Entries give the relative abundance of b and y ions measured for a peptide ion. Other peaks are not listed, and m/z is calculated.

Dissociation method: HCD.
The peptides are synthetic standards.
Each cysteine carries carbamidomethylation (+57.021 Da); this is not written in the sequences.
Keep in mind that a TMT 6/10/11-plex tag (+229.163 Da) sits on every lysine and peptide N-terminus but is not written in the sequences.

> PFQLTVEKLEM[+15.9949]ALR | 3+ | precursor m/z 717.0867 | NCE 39
175.12 100 <y(1)>; 288.20 9 <y(2)>; 327.22 2 <b(1)>; 359.24 16 <y(3)>; 474.29 19 <b(2)>
506.28 9 <y(4)>; 553.33 9 <y(7)++>; 602.35 33 <b(3)>; 617.85 2 <y(8)++>; 701.43 43 <b(8)++>
715.43 19 <b(4)>; 717.91 7 <y(10)++>; 748.40 3 <y(6)>; 757.97 22 <b(9)++>; 774.46 4 <y(11)++>
816.48 13 <b(5)>; 822.49 39 <b(10)++>; 838.48 3 <y(12)++>; 896.01 8 <b(11)++>; 912.02 4 <y(13)++>
915.55 6 <b(6)>; 931.53 10 <b(12)++>; 988.07 8 <b(13)++>; 1044.59 7 <b(7)>

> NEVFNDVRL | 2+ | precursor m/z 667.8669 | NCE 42
132.10 1 <y(1)>; 288.20 8 <y(2)>; 344.21 21 <b(1)>; 387.27 100 <y(3)>; 473.26 55 <b(2)>
502.30 1 <y(4)>; 572.32 37 <b(3)>; 616.34 1 <y(5)>; 719.39 14 <b(4)>; 763.41 3 <y(6)>
833.44 7 <b(5)>; 862.48 4 <y(7)>; 948.46 32 <b(6)>; 991.52 1 <y(8)>

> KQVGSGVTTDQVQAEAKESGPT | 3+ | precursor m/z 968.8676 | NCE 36
217.12 15 <y(2)>; 274.14 4 <y(3)>; 358.25 8 <b(2)++>; 407.78 9 <b(3)++>; 436.29 6 <b(4)++>
479.81 6 <b(5)++>; 508.32 36 <b(6)++>; 557.85 28 <b(7)++>; 587.43 9 <b(1)>; 608.38 21 <b(8)++>
658.90 10 <b(9)++>; 715.49 7 <b(2)>; 716.41 100 <b(10)++>; 780.44 60 <b(11)++>; 814.56 9 <b(3)>
829.98 18 <b(12)++>; 847.47 13 <y(6)>; 871.58 5 <b(4)>; 894.01 9 <b(13)++>; 918.51 25 <y(7)>
929.53 5 <b(14)++>; 1015.63 11 <b(6)>; 1029.57 7 <b(16)++>; 1047.55 14 <y(8)>; 1114.70 8 <b(7)>
1118.59 25 <y(9)>; 1215.75 6 <b(8)>; 1246.65 16 <y(10)>; 1272.72 4 <b(18)++>; 1345.72 4 <y(11)>
1431.82 12 <b(10)>

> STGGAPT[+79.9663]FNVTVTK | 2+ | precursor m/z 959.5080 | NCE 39
317.20 25 <b(1)>; 376.28 100 <y(1)>; 418.25 11 <b(2)>; 475.27 11 <b(3)>; 477.32 43 <y(2)>
532.29 47 <b(4)>; 603.33 63 <b(5)>; 677.44 24 <y(4)>; 776.51 8 <y(5)>; 890.55 7 <y(6)>
1037.62 4 <y(7)>